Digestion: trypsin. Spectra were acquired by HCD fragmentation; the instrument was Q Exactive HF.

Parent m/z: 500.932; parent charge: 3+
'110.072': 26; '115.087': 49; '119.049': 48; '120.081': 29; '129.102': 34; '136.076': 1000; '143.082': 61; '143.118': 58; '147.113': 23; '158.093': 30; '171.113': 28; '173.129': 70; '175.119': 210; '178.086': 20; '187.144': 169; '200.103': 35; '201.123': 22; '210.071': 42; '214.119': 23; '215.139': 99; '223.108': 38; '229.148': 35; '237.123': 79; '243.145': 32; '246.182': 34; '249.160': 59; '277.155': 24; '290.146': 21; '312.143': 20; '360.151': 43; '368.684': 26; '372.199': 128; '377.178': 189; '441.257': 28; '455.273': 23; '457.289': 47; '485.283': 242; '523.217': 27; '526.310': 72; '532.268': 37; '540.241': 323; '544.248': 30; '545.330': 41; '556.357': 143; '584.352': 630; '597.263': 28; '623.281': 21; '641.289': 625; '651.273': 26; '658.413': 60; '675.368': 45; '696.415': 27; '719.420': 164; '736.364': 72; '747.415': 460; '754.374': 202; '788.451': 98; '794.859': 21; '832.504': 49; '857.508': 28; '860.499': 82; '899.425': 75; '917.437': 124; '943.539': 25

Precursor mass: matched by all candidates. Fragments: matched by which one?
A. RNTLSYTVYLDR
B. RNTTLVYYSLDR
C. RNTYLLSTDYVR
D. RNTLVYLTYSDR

Answer: D (RNTLVYLTYSDR). Tally of matched b and y ions: 5 for A, 4 for B, 2 for C and 13 for D.

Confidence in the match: secure
Fragment annotation: 175.119 -> y1 | 290.146 -> y2 | 377.178 -> y3 | 540.241 -> y4 | 641.289 -> y5 | 754.374 -> y6 | 917.437 -> y7 | 372.199 -> b3 | 485.283 -> b4 | 243.145 -> b4++ | 584.352 -> b5 | 747.415 -> b6 | 860.499 -> b7 | 158.093 -> y1-NH3 | 360.151 -> y3-NH3 | 523.217 -> y4-NH3 | 623.281 -> y5-H2O | 312.143 -> y5-H2O++ | 736.364 -> y6-H2O | 368.684 -> y6-H2O++ | 899.425 -> y7-H2O | 943.539 -> b8-H2O | 457.289 -> a4 | 556.357 -> a5 | 719.420 -> a6 | 832.504 -> a7 | 187.144 -> internal TL-CO | 215.139 -> internal TL | 249.160 -> internal YL-CO | 277.155 -> internal YL | 136.076 -> Y immonium
Probably co-isolated: AAAQILADVK (2+), giving 143.082 -> b2 | 147.113 -> y1 | 214.119 -> b3 | 246.182 -> y2 | 545.330 -> y5 | 658.413 -> y6 | 857.508 -> y8